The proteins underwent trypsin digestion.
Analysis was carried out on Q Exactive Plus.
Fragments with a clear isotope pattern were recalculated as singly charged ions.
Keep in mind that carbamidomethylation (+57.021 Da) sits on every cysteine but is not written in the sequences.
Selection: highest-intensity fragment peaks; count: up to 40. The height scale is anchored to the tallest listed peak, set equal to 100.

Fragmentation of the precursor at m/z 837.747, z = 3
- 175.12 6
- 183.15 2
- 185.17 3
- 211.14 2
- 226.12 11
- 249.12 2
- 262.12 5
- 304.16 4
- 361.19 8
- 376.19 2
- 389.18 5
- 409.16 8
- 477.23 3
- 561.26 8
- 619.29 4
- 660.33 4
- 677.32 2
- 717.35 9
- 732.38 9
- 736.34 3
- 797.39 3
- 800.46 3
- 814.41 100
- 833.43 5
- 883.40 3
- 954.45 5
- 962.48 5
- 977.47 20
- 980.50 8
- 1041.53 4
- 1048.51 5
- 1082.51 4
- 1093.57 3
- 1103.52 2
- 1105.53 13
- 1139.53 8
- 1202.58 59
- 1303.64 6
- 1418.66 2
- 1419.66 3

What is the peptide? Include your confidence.
FNM(+15.99)PIITFIDTPGAYPGVGAEER
ID confidence: very high
Could also be: n/a

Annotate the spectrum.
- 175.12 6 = y1+
- 183.15 2 = int(PI-CO)
- 185.17 3 = ?
- 211.14 2 = int(PI)
- 226.12 11 = int(PGA)
- 249.12 2 = int(TF)
- 262.12 5 = b2+
- 304.16 4 = y2+
- 361.19 8 = ?
- 376.19 2 = int(FID)
- 389.18 5 = int(PGAY)
- 409.16 8 = b3+
- 477.23 3 = ?
- 561.26 8 = y5+
- 619.29 4 = b5+
- 660.33 4 = y6+
- 677.32 2 = ?
- 717.35 9 = y7+
- 732.38 9 = b6+
- 736.34 3 = ?
- 797.39 3 = y8-NH3+
- 800.46 3 = ?
- 814.41 100 = y8+
- 833.43 5 = b7+
- 883.40 3 = ?
- 954.45 5 = ?
- 962.48 5 = b8-H2O+
- 977.47 20 = y9+
- 980.50 8 = b8+
- 1041.53 4 = ?
- 1048.51 5 = y10+
- 1082.51 4 = ?
- 1093.57 3 = b9+
- 1103.52 2 = ?
- 1105.53 13 = y11+
- 1139.53 8 = ?
- 1202.58 59 = y12+
- 1303.64 6 = y13+
- 1418.66 2 = y14+
- 1419.66 3 = y14+ 13C